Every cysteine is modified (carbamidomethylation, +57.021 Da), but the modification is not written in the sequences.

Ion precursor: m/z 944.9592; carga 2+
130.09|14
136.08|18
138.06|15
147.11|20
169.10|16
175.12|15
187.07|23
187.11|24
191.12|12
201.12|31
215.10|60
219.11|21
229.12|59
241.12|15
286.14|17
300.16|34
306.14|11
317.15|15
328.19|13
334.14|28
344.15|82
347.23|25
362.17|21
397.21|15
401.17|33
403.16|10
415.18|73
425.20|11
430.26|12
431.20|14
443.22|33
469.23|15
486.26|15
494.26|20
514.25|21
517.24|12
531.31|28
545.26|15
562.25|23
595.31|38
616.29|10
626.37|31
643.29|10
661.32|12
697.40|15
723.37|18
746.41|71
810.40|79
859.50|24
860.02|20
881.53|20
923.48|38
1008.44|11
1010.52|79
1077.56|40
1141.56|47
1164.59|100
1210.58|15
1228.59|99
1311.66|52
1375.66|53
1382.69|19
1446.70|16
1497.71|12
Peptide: VDLDAFSMSISQTM[Oxidation]SIK
Assignment confidence: 99%
Molecular formula: C80H133N19O29S2
Monoisotopic mass: 1887.8958 Da
Bonds covered: 14 of 16
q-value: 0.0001
Protein: Uncharacterized protein (DPMN_117771, A0A9D4JPL9)
Location: 804-820
Protein's organism: Dreissena polymorpha
Order not fixed by the main ion series: V1-D2, S15-I16
Ion assignments:
130.09|14 <y1-NH3>
136.08|18 <?>
138.06|15 <?>
147.11|20 <y1>
169.10|16 <?>
175.12|15 <?>
187.07|23 <?>
187.11|24 <a2>
191.12|12 <?>
201.12|31 <?>
215.10|60 <b2>
219.11|21 <?>
229.12|59 <?>
241.12|15 <?>
286.14|17 <?>
300.16|34 <internal LDA>
306.14|11 <internal AFS>
317.15|15 <internal SQT>
328.19|13 <b3>
334.14|28 <internal DAF>
344.15|82 <internal DLD>
347.23|25 <y3>
362.17|21 <?>
397.21|15 <?>
401.17|33 <?>
403.16|10 <?>
415.18|73 <internal DLDA>
425.20|11 <b4-H2O>
430.26|12 <y4-CH4SO>
431.20|14 <?>
443.22|33 <b4>
469.23|15 <?>
486.26|15 <a5>
494.26|20 <y4>
514.25|21 <b5>
517.24|12 <?>
531.31|28 <y5-CH4SO>
545.26|15 <?>
562.25|23 <?>
595.31|38 <y5>
616.29|10 <?>
626.37|31 <?>
643.29|10 <?>
661.32|12 <b6>
697.40|15 <?>
723.37|18 <y6>
746.41|71 <y7-CH4SO>
810.40|79 <y7>
859.50|24 <y8-CH4SO>
860.02|20 <?>
881.53|20 <?>
923.48|38 <y8>
1008.44|11 <?>
1010.52|79 <y9>
1077.56|40 <y10-CH4SO>
1141.56|47 <y10>
1164.59|100 <y11-CH4SO>
1210.58|15 <y11-H2O>
1228.59|99 <y11>
1311.66|52 <y12-CH4SO>
1375.66|53 <y12>
1382.69|19 <y13-CH4SO>
1446.70|16 <y13>
1497.71|12 <?>

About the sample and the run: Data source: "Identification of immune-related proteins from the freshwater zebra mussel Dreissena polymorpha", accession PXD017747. The sample analysed here came from Dreissena polymorpha. Proteins were subjected to digestion with trypsin. MS instrument: Q Exactive HF.